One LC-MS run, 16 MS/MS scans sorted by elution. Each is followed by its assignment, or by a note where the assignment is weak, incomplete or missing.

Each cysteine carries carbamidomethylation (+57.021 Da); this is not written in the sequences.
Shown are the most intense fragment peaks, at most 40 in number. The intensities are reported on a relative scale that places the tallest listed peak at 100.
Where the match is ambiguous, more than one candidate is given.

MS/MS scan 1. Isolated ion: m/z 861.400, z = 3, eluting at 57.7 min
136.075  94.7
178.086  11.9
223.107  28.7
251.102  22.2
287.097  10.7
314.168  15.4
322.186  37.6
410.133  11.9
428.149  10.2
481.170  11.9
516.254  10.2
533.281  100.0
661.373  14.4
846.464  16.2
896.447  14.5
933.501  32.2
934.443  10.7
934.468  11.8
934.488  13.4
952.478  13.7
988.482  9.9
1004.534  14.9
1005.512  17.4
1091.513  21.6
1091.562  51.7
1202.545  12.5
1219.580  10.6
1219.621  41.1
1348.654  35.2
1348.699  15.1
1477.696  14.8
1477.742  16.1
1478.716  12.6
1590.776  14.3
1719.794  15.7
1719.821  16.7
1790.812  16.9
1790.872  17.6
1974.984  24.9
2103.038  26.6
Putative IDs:
  YSNDGAALAELEEQSASANKPNFR - 99%
Monoisotopic mass: 2581.2045 Da
Cleavages seen: 17 of 23
Fragment matches: 136.075 imm(Y), 223.107 a2+, 251.102 b2+, 287.097 internal NDG, 314.168 internal LAE, 322.186 y2+, 516.254 y4-NH3+, 533.281 y4+, 661.373 y5+, 846.464 y7+, 933.501 y8+, 952.478 y17++, 1004.534 y9+, 1091.562 y10+, 1219.621 y11+, 1348.654 y12+, 1477.696 y13+, 1590.776 y14+, 1719.821 y15+, 1790.872 y16+, 1974.984 y18+, 2103.038 y20+

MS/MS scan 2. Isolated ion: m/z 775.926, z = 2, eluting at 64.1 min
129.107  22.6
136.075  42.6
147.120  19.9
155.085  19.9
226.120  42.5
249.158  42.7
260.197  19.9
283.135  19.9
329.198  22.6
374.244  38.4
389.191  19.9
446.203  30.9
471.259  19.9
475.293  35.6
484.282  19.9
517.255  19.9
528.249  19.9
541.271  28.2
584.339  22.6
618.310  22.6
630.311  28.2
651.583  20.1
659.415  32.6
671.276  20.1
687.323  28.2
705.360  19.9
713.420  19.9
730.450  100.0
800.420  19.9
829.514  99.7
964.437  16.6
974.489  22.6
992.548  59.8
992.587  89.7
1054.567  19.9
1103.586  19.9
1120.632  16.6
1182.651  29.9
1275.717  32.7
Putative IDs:
  YLGPQYVAAITNLK - 99%
Monoisotopic mass: 1549.8504 Da
Cleavages seen: 8 of 13
Fragment matches: 136.075 imm(Y), 226.120 internal PQ, 249.158 a2+, 260.197 y2+, 374.244 y3+, 446.203 internal GPQY, 475.293 y4+, 541.271 b5-H2O+, 659.415 y6+, 713.420 y7-NH3+, 730.450 y7+, 829.514 y8+, 992.587 y9+, 1120.632 y10+

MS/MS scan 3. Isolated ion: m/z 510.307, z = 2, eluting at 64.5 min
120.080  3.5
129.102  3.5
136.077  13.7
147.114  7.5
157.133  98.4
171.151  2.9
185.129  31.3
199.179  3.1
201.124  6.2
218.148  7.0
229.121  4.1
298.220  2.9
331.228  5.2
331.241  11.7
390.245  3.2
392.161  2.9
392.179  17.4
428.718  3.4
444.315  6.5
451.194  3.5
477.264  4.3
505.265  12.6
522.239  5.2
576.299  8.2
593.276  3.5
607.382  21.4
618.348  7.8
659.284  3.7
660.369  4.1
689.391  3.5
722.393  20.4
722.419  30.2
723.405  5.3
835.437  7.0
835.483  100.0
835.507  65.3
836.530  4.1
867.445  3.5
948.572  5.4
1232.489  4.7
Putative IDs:
  AILDYILAK - 99%
Monoisotopic mass: 1018.6063 Da
Cleavages seen: 8 of 8
Fragment matches: 129.102 y1-H2O+, 136.077 imm(Y), 147.114 y1+, 157.133 a2+, 185.129 b2+, 201.124 y2-NH3+, 218.148 y2+, 331.228 y3+, 392.179 internal LDY, 444.315 y4+, 505.265 internal ILDY, 576.299 b5+, 607.382 y5+, 689.391 b6+, 722.419 y6+, 835.483 y7+, 948.572 y8+

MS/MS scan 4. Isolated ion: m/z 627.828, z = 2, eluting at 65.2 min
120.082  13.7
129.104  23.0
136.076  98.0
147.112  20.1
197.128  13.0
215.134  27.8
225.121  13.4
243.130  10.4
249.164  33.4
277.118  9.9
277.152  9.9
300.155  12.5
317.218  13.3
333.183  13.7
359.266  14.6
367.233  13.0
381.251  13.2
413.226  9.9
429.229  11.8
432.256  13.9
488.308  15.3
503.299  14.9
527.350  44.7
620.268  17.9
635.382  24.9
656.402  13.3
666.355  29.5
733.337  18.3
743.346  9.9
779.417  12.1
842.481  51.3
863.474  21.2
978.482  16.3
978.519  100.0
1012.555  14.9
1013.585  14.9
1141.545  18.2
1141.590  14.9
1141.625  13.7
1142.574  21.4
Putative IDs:
  IYDEVFELVK - 99%
Monoisotopic mass: 1253.6544 Da
Cleavages seen: 7 of 9
Fragment matches: 120.082 imm(F), 129.104 y1-H2O+, 136.076 imm(Y), 147.112 y1+, 249.164 a2+, 277.118 internal FE, 277.152 b2+, 359.266 y3+, 488.308 y4+, 635.382 y5+, 863.474 y7+, 978.519 y8+, 1141.590 y9+

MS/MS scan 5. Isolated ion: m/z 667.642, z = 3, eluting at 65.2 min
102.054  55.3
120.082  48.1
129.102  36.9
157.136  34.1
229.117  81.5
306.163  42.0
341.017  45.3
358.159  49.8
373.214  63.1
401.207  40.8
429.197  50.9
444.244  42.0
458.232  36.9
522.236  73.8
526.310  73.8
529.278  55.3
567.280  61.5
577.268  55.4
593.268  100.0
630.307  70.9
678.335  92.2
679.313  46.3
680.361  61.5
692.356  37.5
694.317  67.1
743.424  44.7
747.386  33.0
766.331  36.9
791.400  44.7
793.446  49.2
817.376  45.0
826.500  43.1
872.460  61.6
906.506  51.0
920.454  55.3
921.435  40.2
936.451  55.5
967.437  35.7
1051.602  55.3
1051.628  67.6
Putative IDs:
  IASEMAYEAVELTAAEM(ox)R - 80%
  IASEM(ox)AYEAVELTAAEMR - 10%
Too few site-determining ions to place the modification firmly.
Fragment matches under the best match: 102.054 imm(E), 157.136 a2+, 401.207 b4+, 522.236 y4+, 577.268 y15+++, 593.268 y5+, 694.317 y6+, 766.331 b7+, 936.451 y8+

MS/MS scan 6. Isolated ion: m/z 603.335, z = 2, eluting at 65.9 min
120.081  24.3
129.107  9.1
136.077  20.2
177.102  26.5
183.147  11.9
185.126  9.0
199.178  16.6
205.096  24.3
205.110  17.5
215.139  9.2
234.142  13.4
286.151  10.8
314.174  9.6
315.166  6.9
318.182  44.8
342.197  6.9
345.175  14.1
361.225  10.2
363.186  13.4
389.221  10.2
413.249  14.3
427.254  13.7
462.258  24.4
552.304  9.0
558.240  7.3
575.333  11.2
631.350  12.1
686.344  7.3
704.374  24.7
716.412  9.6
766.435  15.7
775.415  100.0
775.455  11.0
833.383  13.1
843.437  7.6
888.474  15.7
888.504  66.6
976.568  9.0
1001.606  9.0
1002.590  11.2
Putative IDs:
  GFIIAEIVESK - 99%
Monoisotopic mass: 1204.6703 Da
Cleavages seen: 8 of 10
Source protein: Protein-glutamine gamma-glutamyltransferase 4 (TGM4, Q3I1X6)
Fragment matches: 120.081 imm(F), 177.102 a2+, 205.096 b2+, 234.142 y2+, 318.182 b3+, 345.175 y3-H2O+, 363.186 y3+, 413.249 b4-H2O+, 427.254 internal IIAE, 462.258 y4+, 575.333 y5+, 631.350 b6+, 704.374 y6+, 775.415 y7+, 888.504 y8+, 1001.606 y9+

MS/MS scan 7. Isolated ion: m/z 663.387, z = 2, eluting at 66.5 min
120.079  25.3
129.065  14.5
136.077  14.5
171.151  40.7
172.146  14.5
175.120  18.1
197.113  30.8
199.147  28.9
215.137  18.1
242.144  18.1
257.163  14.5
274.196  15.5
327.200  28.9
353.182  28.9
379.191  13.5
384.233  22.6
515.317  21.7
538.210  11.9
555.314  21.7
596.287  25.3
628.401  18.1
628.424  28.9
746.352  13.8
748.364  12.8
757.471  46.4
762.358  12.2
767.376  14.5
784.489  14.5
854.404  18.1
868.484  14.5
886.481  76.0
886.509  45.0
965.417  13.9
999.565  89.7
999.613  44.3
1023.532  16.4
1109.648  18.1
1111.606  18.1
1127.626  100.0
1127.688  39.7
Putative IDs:
  VVQLEELLQVR - 99%
Monoisotopic mass: 1324.7715 Da
Cleavages seen: 6 of 10
Fragment matches: 171.151 a2+, 175.120 y1+, 199.147 b2+, 257.163 y2-NH3+, 327.200 b3+, 555.314 y9-H2O++, 628.424 y5+, 757.471 y6+, 868.484 y7-H2O+, 886.509 y7+, 999.565 y8+, 1109.648 y9-H2O+, 1127.626 y9+

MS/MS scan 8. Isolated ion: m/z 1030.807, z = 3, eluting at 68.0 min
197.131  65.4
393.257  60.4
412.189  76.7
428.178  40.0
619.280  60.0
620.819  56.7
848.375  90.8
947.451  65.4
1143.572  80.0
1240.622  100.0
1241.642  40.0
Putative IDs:
  DAQSFVEAAGTTNFPANEPPVVPDESCLK - 60%
Fragment matches: 619.280 y5-NH3+, 620.819 y11++, 848.375 b8+, 947.451 y8+, 1143.572 y10+, 1240.622 y11+

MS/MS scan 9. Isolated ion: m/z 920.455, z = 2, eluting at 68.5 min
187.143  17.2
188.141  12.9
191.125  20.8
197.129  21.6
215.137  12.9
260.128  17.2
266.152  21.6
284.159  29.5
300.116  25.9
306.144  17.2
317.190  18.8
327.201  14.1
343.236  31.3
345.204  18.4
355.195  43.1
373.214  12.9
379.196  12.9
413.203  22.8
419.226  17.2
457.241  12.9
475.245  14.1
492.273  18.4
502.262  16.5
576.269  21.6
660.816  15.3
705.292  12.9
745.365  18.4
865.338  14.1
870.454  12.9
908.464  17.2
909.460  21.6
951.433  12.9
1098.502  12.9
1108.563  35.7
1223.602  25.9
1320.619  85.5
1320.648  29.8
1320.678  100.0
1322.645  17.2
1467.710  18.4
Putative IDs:
  LTSAFPDSLYECLPVK - 90%
Monoisotopic mass: 1838.9124 Da
Cleavages seen: 7 of 15
Source protein: AKAP3 isoform 1 (AKAP3, A0A6D2XEQ1)
Fragment matches: 187.143 a2+, 197.129 b2-H2O+, 215.137 b2+, 284.159 b3-H2O+, 306.144 internal SAF, 343.236 y3+, 355.195 b4-H2O+, 373.214 b4+, 413.203 internal PDSL, 502.262 b5-H2O+, 576.269 internal PDSLY, 660.816 y11++, 908.464 y7+, 1108.563 y9+, 1223.602 y10+, 1320.648 y11+, 1467.710 y12+

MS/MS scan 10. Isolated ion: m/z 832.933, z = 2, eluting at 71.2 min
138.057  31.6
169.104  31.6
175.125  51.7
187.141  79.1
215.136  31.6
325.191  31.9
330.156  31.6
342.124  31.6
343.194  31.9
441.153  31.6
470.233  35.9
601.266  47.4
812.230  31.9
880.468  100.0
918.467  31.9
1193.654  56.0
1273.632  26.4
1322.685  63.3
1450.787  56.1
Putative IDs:
  TIQEEALFTVLDASK - 90%
Monoisotopic mass: 1663.8669 Da
Cleavages seen: 5 of 14
Fragment matches: 187.141 a2+, 215.136 b2+, 325.191 b3-H2O+, 343.194 b3+, 601.266 b5+, 880.468 y8+, 1193.654 y11+, 1322.685 y12+

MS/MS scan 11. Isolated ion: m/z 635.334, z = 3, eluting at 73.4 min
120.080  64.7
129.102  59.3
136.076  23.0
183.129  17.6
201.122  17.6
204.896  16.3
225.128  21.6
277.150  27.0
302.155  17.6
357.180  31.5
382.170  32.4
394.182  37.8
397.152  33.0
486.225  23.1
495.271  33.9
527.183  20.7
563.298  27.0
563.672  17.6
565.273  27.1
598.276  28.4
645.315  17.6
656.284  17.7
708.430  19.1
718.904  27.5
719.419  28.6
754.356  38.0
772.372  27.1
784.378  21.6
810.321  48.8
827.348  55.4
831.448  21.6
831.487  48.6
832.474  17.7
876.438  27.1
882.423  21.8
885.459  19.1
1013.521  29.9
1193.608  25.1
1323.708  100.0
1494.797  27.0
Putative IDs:
  (pyro)-QLDQILQNHPEIVFAR - 60%
Fragment matches: 120.080 imm(F), 357.180 internal LDQ, 718.904 y12++, 831.448 y14-H2O++, 831.487 y7+, 1193.608 y10-NH3+, 1323.708 y11+

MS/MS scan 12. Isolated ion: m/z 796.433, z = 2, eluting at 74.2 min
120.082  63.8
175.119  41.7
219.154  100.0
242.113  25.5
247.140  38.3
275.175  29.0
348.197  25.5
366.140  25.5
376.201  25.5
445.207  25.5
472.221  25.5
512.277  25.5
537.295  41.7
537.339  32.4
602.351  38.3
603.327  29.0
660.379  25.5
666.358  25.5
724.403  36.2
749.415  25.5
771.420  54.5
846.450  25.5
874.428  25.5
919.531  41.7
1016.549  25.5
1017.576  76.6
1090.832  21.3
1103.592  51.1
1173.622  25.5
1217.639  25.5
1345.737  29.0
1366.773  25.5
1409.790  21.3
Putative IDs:
  FVELSPGLFLQDVK - 90%
Monoisotopic mass: 1590.8657 Da
Cleavages seen: 5 of 13
Fragment matches: 120.082 imm(F), 242.113 internal SPG, 247.140 b2+, 348.197 a3+, 602.351 y5+, 749.415 y6+, 919.531 y8+, 1103.592 b10+, 1345.737 y12+

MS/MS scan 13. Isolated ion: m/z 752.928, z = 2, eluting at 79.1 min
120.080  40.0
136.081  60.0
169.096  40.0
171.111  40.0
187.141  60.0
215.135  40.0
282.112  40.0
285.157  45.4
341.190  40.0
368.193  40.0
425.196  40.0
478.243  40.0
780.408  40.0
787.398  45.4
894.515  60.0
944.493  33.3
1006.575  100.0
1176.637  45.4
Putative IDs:
  ITNGILLEILDYK - 90%
Monoisotopic mass: 1503.8548 Da
Cleavages seen: 4 of 12
Fragment matches: 187.141 a2+, 215.135 b2+, 285.157 internal NGI, 368.193 b4-H2O+, 425.196 y3+, 780.408 y6+, 1006.575 y8+

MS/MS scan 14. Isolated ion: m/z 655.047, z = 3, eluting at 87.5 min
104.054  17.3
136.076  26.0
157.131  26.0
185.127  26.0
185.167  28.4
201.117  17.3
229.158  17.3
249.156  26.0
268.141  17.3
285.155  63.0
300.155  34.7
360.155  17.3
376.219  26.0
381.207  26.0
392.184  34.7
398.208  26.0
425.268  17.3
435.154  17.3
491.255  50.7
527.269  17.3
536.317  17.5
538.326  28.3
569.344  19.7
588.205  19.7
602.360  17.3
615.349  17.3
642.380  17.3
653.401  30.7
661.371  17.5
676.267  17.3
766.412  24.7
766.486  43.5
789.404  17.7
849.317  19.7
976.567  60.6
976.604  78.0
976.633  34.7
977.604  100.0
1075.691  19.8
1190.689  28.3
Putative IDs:
  NGIIVYLDVPLLDLIHR - 90%
Monoisotopic mass: 1962.1302 Da
Cleavages seen: 5 of 16
Source protein: Threonine synthase-like 1 (THNSL1, K7CKY3)
Fragment matches: 136.076 imm(Y), 285.155 b3+, 381.207 b4-NH3+, 392.184 internal YLD, 425.268 y3+, 538.326 y9++, 976.604 y8+, 1190.689 y10+

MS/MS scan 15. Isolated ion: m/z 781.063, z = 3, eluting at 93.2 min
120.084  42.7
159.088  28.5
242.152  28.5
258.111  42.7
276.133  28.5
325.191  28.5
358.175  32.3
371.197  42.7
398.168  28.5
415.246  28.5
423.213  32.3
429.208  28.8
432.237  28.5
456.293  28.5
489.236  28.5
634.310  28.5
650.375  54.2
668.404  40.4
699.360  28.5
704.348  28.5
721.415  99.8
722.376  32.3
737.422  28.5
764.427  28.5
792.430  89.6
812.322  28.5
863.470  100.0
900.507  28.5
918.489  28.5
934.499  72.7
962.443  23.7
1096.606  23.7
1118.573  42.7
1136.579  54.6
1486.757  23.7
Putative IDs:
  EGALLLASYTWSDAAAAFAGLSR - 90%
Monoisotopic mass: 2340.1750 Da
Cleavages seen: 8 of 22
Source protein: Amine oxidase (IL4I1, A0A6D2X3D7)
Fragment matches: 258.111 b3+, 276.133 internal FAG, 371.197 b4+, 432.237 y9++, 650.375 b7-H2O+, 668.404 b7+, 737.422 b8-H2O+, 792.430 y8+, 863.470 y9+, 918.489 b9+, 934.499 y10+, 1118.573 y12-H2O+, 1136.579 y12+

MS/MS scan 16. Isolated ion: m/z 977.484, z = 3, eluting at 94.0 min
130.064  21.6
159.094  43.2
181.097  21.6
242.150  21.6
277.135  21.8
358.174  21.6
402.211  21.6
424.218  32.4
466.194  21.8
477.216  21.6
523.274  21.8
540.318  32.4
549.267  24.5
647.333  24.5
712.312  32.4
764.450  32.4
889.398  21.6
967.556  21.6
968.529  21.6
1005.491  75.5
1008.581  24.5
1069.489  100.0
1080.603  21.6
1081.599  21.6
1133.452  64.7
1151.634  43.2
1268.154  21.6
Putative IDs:
  QLQAVLQWIAASQFNVPM(ox)LYFM(ox)GDK - 90%
Monoisotopic mass: 2929.4507 Da
Cleavages seen: 6 of 24
Fragment matches: 159.094 imm(W), 242.150 b2+, 358.174 internal PM(ox)L, 424.218 b4-NH3+, 466.194 y4+, 523.274 b5-NH3+, 540.318 b5+, 889.398 y7+, 1069.489 y9-CH4SO+, 1080.603 b9+, 1081.599 b9+ iso1, 1151.634 b10+

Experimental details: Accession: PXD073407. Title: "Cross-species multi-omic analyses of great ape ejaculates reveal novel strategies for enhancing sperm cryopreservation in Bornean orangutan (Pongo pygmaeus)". Species listed for the study: Pan troglodytes and Pongo pygmaeus. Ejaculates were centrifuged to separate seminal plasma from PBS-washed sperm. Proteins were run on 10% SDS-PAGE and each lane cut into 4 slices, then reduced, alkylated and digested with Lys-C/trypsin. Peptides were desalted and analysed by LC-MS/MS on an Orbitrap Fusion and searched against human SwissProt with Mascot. Recorded for this sample: material: sperm cells. Proteolysis: trypsin. Tandem mass spectra were obtained on Orbitrap Fusion.